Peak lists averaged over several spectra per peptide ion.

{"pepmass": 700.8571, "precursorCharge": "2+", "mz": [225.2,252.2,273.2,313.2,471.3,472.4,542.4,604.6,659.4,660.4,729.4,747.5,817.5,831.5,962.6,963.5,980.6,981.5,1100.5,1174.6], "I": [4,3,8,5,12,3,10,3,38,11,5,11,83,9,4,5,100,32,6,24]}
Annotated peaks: 659.4: y5; 817.5: y7; 980.6: y8; 1174.6: y10; 729.4: y6-NH3; 962.6: y8-H2O; 963.5: y8-NH3; 1100.5: y9-NH3; 660.4: y5 isotope; 981.5: y8 isotope
Likeliest peptide: ILGHYASPYSHR (confidence 0.90)
Theoretical neutral mass: 1399.6997 Da
Matched intensity: 82%
Bond coverage: 4 of 11
Order taken from the database: G3-H4, A6-S7, P8-R12

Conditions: The sample originates from Zea mays. Fragmentation was done with HCD. Fragment tolerance: 0.5 m/z.